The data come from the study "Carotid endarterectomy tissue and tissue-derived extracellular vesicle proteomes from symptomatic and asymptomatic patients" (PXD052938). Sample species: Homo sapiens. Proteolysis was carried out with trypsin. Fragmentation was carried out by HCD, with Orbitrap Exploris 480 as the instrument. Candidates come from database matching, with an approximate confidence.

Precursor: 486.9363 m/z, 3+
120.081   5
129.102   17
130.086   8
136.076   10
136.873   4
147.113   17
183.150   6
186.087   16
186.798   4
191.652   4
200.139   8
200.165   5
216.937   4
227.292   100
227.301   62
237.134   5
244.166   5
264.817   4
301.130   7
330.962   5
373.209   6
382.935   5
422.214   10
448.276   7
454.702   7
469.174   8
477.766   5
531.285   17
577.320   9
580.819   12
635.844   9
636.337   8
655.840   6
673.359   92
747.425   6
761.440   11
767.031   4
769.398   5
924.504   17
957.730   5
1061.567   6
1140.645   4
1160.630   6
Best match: IGQVHYALETTVK (firm, 99%)
Mass error: -0.5 ppm; Bonds covered: 9 of 12; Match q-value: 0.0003; Neutral mass: 1457.787 Da
Peak labels: 147.113 (y1), 448.276 (y4), 577.320 (y5), 761.440 (y7), 924.504 (y8), 1061.567 (y9), 531.285 (y9^2+), 1160.630 (y10), 580.819 (y10^2+), 673.359 (y12^2+), 769.398 (b7), 129.102 (y1-H2O), 130.086 (y1-NH3), 635.844 (y11-H2O^2+), 636.337 (y11-NH3^2+), 186.087 (int GQ), 237.134 (int VH), 301.130 (int HY), 422.214 (int GQVH), 136.076 (Imm-Y)